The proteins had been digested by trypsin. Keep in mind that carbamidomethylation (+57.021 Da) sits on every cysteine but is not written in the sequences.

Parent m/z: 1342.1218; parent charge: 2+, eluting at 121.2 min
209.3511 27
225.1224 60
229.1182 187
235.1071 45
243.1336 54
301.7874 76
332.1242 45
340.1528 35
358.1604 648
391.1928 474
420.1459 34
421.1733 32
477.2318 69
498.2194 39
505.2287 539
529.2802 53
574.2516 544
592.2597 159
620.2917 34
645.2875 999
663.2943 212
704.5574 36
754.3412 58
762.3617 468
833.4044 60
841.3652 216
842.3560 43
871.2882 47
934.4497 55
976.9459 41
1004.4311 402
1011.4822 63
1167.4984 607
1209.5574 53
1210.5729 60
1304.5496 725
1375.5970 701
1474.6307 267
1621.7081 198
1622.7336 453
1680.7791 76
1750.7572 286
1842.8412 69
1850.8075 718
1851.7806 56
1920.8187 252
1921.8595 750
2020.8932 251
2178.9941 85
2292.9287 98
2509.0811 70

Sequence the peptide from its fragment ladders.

Precursor at m/z 1342.1218 and 2+, hence neutral mass 2682.229 Da.

Reading the y ions from the C-terminus, with water plus a proton (19.018) as the start:
y? 391.1928: +372.1750 = a mass that would fit W + W
y? 754.3412: +363.1484 = a stretch that the mass alone does not identify
y? 841.3652: +87.0240 = S
y? 1004.4311: +163.0659 = Y
y? 1167.4984: +163.0673 = Y
y? 1304.5496: +137.0512 = H
y? 1375.5970: +71.0474 = A
y? 1921.8595: +546.2625 = a stretch that the mass alone does not identify
y? 2178.9941: +257.1346 = a gap that fits A + W, or E + K, or R + T (order open)
From the last y ion to the intact peptide (MH+): 504.24 = a stretch that the mass alone does not identify

b ladder, starting at 1.007 for a proton, read from the N-terminus:
b2 243.1336: +242.1263 = a gap that fits E + L/I, or K + N (order open)
b3 358.1604: +115.0268 = D
b4 505.2287: +147.0683 = F
b5 592.2597: +87.0310 = S
b6 663.2943: +71.0346 = A
b7 762.3617: +99.0674 = V
b8 833.4044: +71.0427 = A
b9 934.4497: +101.0453 = T
b11 1209.5574: +275.1077 = a gap that fits F + Q, or M(+15.99) + Q (order open)
b? 1842.8412: +633.2838 = a stretch that the mass alone does not identify
b? 2509.0811: +666.2399 = a stretch that the mass alone does not identify
From the last b ion to the whole peptide (MH+, less water): 156.14 = R

Joining the ladders at b 1209.5574 and y 1375.5970: 99.09 = V
Joining the ladders at b 2509.0811 and y 391.1928: 216.03 = a stretch that the mass alone does not identify

That gives <gap 242.1263>DFSAVAT<gap 275.1077>VAHYYS<gap 363.1484><gap 216.03>R; these steps do not settle the rest.

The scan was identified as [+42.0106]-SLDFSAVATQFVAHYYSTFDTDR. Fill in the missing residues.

Gap 242.1263 -> [+42.0106]-SL (242.127)
Gap 275.1077 -> QF (275.127)
Gap 363.1484 -> TFD (363.143)
Gap 216.03 -> TD (216.075)
Its calculated mass is 2682.224 Da, and the precursor gives 2682.229.

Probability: 99%
Explained peaks: 391.1928 [y3] | 754.3412 [y6] | 841.3652 [y7] | 1004.4311 [y8] | 1167.4984 [y9] | 1304.5496 [y10] | 1375.5970 [y11] | 1474.6307 [y12] | 1621.7081 [y13] | 1850.8075 [y15] | 1921.8595 [y16] | 2178.9941 [y19] | 243.1336 [b2] | 358.1604 [b3] | 505.2287 [b4] | 592.2597 [b5] | 663.2943 [b6] | 762.3617 [b7] | 833.4044 [b8] | 934.4497 [b9] | 1209.5574 [b11] | 1842.8412 [b16] | 2509.0811 [b22] | 225.1224 [b2-H2O] | 340.1528 [b3-H2O] | 574.2516 [b5-H2O] | 645.2875 [b6-H2O] | 477.2318 [a4] | 229.1182 [internal LD] | 235.1071 [internal FS] | 421.1733 [internal DFSA]